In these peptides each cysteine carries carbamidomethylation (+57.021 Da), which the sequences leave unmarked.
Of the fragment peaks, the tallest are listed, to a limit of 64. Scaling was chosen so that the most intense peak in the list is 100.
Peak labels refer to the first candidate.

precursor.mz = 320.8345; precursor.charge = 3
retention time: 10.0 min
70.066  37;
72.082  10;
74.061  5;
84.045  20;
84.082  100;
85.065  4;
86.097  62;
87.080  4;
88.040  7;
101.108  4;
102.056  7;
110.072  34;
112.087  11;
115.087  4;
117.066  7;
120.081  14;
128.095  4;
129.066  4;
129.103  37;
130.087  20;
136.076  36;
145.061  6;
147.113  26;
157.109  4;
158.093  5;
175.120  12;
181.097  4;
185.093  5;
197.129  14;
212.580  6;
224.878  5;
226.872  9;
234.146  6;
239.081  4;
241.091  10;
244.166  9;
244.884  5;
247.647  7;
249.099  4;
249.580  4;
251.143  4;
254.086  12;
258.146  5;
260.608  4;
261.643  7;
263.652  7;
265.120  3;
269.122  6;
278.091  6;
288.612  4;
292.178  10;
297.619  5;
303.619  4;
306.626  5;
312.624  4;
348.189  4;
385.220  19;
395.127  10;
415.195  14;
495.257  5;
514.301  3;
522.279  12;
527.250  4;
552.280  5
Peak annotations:
74.061,y1++
84.045,imm(E-H2O)
84.082,imm(K-NH3)
86.097,imm(L/I)
88.040,imm(D)
101.108,imm(K)
102.056,imm(E)
110.072,imm(H)
112.087,imm(R-NH3)
129.103,y1-H2O+
130.087,y1-NH3+
136.076,imm(Y)
147.113,y1+
258.146,y2-H2O+
261.643,b4++
385.220,b3+
522.279,b4+
Likeliest peptide: RLDHYEK 0.75

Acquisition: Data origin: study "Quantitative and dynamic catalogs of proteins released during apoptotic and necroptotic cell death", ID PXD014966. The sample is from Homo sapiens. Sample conditions: time: 7 h; method: label-free. The sample was digested using trypsin. Fragmentation used: HCD.